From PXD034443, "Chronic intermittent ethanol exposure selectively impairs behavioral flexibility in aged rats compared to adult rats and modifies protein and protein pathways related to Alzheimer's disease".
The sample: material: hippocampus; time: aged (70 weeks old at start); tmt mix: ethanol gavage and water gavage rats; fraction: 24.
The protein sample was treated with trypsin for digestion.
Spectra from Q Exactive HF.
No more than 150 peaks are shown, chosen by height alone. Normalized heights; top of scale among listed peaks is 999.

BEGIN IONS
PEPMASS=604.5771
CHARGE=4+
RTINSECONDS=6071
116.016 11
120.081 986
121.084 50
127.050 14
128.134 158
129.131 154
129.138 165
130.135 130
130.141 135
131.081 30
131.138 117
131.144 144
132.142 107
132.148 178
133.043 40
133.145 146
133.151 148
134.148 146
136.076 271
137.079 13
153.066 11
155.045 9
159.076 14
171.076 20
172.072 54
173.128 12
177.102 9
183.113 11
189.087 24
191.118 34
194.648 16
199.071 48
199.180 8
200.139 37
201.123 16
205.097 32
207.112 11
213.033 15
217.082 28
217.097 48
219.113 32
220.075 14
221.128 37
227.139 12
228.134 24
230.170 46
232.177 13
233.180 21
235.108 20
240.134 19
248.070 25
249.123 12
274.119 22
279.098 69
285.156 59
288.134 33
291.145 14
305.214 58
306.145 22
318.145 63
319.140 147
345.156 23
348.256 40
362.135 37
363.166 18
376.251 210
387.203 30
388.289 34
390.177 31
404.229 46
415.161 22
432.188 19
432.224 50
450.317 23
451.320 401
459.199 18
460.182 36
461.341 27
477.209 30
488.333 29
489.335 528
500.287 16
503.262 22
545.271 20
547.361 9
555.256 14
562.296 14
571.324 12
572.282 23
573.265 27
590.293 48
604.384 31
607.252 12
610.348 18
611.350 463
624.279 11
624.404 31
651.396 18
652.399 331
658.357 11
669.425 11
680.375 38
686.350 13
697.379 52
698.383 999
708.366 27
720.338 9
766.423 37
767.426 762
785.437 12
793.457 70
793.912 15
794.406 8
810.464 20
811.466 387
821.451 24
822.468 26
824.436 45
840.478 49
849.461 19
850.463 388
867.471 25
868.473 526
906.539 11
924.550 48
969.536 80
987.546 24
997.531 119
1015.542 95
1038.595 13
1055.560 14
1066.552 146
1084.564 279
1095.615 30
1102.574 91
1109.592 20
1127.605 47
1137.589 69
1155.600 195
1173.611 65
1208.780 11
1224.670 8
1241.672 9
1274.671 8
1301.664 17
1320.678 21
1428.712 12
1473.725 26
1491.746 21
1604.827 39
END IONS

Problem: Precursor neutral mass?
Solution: Computed: 2414.279 Da. Method: (m/z − 1.00728) × 4.

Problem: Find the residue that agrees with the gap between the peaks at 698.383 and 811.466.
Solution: Observed 113.083, residue mass 113.084, matched to leucine or isoleucine (L/I).

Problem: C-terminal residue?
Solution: Lysine, written K.

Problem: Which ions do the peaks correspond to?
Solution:
* 451.32 = y1
* 611.35 = y2
* 698.38 = y3
* 811.47 = y4
* 924.55 = y5
* 1038.60 = y6
* 1095.62 = y7
* 376.25 = b1
* 489.34 = b2
* 652.40 = b3
* 767.43 = b4
* 868.47 = b5
* 1015.54 = b6
* 1102.57 = b7
* 1173.61 = b8
* 1320.68 = b9
* 1491.75 = b11
* 1604.83 = b12
* 680.38 = y3-H2O
* 793.46 = y4-H2O
* 906.54 = y5-H2O
* 1224.67 = y8-H2O
* 850.46 = b5-H2O
* 997.53 = b6-H2O
* 1084.56 = b7-H2O
* 1155.60 = b8-H2O
* 1473.73 = b11-H2O
* 348.26 = a1
* 461.34 = a2
* 624.40 = a3
* 840.48 = a5
* 987.55 = a6
* 131.08 = internal SA-CO
* 159.08 = internal SA
* 172.07 = internal GN
* 173.13 = internal LS-CO
* 177.10 = internal FG-CO
* 183.11 = internal LS-H2O
* 189.09 = internal DT-CO
* 191.12 = internal AF-CO
* 199.07 = internal DT-H2O
* 200.14 = internal NI-CO
* 201.12 = internal LS
* 205.10 = internal FG
* 207.11 = internal FS-CO
* 217.08 = internal DT
* 217.10 = internal FS-H2O
* 219.11 = internal AF
* 220.08 = internal SC[Carbamidomethyl]-CO
* 221.13 = internal TF-CO
* 228.13 = internal NI
* 235.11 = internal FS
* 248.07 = internal SC[Carbamidomethyl]
* 249.12 = internal TF
* 279.10 = internal YD
* 285.16 = internal GNI
* 288.13 = internal FSA-H2O
* 306.15 = internal FSA
* 319.14 = internal FGN
* 363.17 = internal SAFG
* 390.18 = internal AFGN
* 432.22 = internal FGNI
* 120.08 = immonium F
* 133.04 = immonium C(cam)
* 136.08 = immonium Y
* 305.21 = cleaved tag
* 128.13 = reporter ion
* 129.13 = reporter ion
* 129.14 = reporter ion
* 130.14 = reporter ion
* 130.14 = reporter ion
* 131.14 = reporter ion
* 131.14 = reporter ion
* 132.14 = reporter ion
* 132.15 = reporter ion
* 133.15 = reporter ion
* 133.15 = reporter ion
* 134.15 = reporter ion
* 121.08 = immonium F iso1
* 137.08 = immonium Y iso1

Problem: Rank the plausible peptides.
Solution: [TMTpro]-ALYDTFSAFGNILSC[Carbamidomethyl]K[TMTpro]
Certainty: 99%

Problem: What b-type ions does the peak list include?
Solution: b1, b2, b3, b4, b5, b6, b7, b8, b9, b11 and b12.